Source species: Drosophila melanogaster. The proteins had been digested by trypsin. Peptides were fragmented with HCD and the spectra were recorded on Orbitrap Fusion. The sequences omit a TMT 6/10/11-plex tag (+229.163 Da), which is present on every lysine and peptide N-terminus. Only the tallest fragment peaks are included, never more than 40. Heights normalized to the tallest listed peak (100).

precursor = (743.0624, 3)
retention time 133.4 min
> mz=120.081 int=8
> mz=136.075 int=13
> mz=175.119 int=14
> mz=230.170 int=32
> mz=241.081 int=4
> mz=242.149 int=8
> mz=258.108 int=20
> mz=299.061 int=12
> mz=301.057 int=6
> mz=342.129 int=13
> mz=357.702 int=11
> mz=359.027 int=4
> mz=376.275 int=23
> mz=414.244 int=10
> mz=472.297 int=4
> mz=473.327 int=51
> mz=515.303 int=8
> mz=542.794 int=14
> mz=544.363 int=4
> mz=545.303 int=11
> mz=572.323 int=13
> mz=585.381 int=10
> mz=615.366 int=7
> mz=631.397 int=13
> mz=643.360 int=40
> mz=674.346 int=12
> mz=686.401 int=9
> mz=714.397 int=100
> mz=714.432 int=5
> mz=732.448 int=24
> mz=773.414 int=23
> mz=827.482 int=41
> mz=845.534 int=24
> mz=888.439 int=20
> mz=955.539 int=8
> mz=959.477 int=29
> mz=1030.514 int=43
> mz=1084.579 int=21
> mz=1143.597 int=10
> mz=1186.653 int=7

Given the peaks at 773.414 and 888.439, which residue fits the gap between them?
That is a gap of 115.025, so it matches aspartate (D) (residue mass 115.027).

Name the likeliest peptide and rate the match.
GVEGAALQEIAADVEELQR
Certainty: 99%

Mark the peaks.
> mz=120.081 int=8 [none]
> mz=136.075 int=13 [none]
> mz=175.119 int=14 [y1]
> mz=230.170 int=32 [intact tag]
> mz=241.081 int=4 [none]
> mz=242.149 int=8 [internal LQ]
> mz=258.108 int=20 [internal QE]
> mz=299.061 int=12 [none]
> mz=301.057 int=6 [none]
> mz=342.129 int=13 [none]
> mz=357.702 int=11 [none]
> mz=359.027 int=4 [none]
> mz=376.275 int=23 [none]
> mz=414.244 int=10 [none]
> mz=472.297 int=4 [none]
> mz=473.327 int=51 [none]
> mz=515.303 int=8 [b3]
> mz=542.794 int=14 [none]
> mz=544.363 int=4 [none]
> mz=545.303 int=11 [y4]
> mz=572.323 int=13 [b4]
> mz=585.381 int=10 [none]
> mz=615.366 int=7 [a5]
> mz=631.397 int=13 [none]
> mz=643.360 int=40 [b5]
> mz=674.346 int=12 [y5]
> mz=686.401 int=9 [a6]
> mz=714.397 int=100 [b6]
> mz=714.432 int=5 [none]
> mz=732.448 int=24 [none]
> mz=773.414 int=23 [y6]
> mz=827.482 int=41 [b7]
> mz=845.534 int=24 [none]
> mz=888.439 int=20 [y7]
> mz=955.539 int=8 [b8]
> mz=959.477 int=29 [y8]
> mz=1030.514 int=43 [y9]
> mz=1084.579 int=21 [b9]
> mz=1143.597 int=10 [y10]
> mz=1186.653 int=7 [none]